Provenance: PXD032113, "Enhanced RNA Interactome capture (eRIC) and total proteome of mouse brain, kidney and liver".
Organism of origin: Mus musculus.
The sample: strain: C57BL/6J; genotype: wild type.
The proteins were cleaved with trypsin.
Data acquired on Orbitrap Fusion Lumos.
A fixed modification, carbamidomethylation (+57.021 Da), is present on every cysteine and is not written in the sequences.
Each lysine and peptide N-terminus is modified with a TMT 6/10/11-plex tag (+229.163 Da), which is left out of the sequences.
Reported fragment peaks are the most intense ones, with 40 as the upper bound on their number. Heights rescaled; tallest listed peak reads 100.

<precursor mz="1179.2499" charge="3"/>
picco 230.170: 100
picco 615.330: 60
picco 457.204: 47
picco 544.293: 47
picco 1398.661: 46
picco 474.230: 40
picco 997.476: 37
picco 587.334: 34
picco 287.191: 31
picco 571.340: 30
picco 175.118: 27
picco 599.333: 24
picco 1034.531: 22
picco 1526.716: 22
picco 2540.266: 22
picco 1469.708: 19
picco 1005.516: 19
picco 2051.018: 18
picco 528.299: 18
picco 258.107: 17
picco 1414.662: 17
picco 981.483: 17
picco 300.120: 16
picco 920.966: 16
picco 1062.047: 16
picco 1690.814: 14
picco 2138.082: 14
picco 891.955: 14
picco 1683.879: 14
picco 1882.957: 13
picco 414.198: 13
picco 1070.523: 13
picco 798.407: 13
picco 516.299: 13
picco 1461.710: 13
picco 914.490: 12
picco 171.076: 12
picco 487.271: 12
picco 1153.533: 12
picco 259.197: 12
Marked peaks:
m/z 175.118: y(1) +R
m/z 474.230: y(4) +P(ox)GE
m/z 798.407: y(8)
m/z 1070.523: y(12)
m/z 1398.661: y(16)
m/z 1469.708: y(17) +A
m/z 1526.716: y(18) +G
m/z 287.191: b(1) +G
m/z 487.271: b(3) +P(ox)S
m/z 544.293: b(4) +G
m/z 615.330: b(5) +A
m/z 997.476: b(9)
m/z 891.955: b(15)²⁺
m/z 1005.516: b(18)²⁺ +GAV
m/z 2138.082: b(20) +GA
m/z 457.204: y(4)-NH3
m/z 259.197: a(1)
m/z 516.299: a(4)
m/z 587.334: a(5)
m/z 171.076: P(ox)G internal
m/z 258.107: P(ox)SG internal
m/z 300.120: P(ox)GE internal
m/z 230.170: intact tag
Call: GP(ox)SGAP(ox)GPDGNKGEAGAVGAP(ox)GSAGASGPGGLP(ox)GER, probability 0.35